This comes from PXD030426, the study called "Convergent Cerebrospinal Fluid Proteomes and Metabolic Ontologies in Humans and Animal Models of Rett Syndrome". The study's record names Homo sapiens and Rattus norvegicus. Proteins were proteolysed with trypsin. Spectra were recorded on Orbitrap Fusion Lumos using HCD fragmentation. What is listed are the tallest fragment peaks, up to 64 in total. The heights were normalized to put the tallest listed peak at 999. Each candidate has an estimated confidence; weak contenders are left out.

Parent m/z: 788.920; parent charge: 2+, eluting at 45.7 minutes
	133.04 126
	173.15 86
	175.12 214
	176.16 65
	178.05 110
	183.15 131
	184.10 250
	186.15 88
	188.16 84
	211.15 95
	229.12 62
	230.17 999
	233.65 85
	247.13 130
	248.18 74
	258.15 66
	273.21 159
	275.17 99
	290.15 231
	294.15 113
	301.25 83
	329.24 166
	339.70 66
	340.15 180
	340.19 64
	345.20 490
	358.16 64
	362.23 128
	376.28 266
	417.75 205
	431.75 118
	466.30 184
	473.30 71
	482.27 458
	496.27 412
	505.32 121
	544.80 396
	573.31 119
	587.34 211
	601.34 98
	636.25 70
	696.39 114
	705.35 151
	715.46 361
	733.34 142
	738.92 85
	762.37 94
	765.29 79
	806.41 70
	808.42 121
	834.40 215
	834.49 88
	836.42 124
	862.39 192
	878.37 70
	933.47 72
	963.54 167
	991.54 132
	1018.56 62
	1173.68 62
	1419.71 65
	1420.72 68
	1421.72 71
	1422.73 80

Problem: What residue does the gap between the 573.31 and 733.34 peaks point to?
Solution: The peaks are 160.03 apart, matching cysteine (C) with carbamidomethylation with residue mass 160.03.

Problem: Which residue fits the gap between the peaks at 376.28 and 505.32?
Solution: The spacing of 129.04 matches glutamate (E), whose residue mass is 129.04.

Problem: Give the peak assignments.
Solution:
imm C(cam): 133.04
intact tag: 230.17
b1: 345.20
y1: 376.28
y2: 505.32
b2: 573.31
a3: 705.35
y4: 715.46
b3: 733.34
a4: 834.40
b4: 862.39

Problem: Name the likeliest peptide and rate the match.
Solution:
1. [TMT6plex]-DK[Succinyl]C[Carbamidomethyl]EPLEK[TMT6plex], probability 0.90

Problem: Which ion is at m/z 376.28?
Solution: The ion y1 gives the peak at m/z 376.28; it corresponds to the last residue (K), charge 1+.